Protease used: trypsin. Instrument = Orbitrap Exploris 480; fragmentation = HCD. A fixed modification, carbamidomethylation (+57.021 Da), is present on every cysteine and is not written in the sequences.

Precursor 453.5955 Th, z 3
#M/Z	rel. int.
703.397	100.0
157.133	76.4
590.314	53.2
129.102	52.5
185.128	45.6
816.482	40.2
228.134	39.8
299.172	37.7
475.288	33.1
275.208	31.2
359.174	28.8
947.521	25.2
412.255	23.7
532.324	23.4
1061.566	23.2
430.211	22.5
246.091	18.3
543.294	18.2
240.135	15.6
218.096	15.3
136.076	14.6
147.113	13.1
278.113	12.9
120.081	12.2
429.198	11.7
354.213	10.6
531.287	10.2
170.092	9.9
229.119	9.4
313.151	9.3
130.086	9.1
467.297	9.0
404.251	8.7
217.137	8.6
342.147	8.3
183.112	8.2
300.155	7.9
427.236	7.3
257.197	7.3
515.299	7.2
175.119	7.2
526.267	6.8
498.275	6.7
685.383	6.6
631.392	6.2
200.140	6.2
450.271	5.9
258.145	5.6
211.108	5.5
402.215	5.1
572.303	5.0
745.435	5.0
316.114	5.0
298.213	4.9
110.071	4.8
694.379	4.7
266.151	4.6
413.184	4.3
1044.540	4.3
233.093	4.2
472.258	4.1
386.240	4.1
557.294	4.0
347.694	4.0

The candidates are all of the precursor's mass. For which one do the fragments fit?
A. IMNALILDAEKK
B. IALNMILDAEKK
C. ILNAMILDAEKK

B
Matched b and y ions stand at 10 for A, 14 for B and 10 for C.

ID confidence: 99%
Annotated peaks: y1 at 147.113; y2 at 275.208; y3 at 404.251; y4 at 475.288; y5 at 590.314; y6 at 703.397; y7 at 816.482; y8 at 947.521; y9 at 1061.566; y9++ at 531.287; b2 at 185.128; b3 at 298.213; b4 at 412.255; b5 at 543.294; y1-H2O at 129.102; y1-NH3 at 130.086; y2-H2O at 257.197; y3-H2O at 386.240; y5-H2O at 572.303; y6-H2O at 685.383; y9-NH3 at 1044.540; b5-NH3 at 526.267; a2 at 157.133; a5 at 515.299; int LN-CO at 200.140; int NM-CO at 218.096; int LN at 228.134; int LD at 229.119; int EK-H2O at 240.135; int NM at 246.091; int EK at 258.145; int ALN at 299.172; int LDA at 300.155; int DAE at 316.114; int LNM at 359.174; int LDAE at 429.198; int ALNM at 430.211; int LNMI at 472.258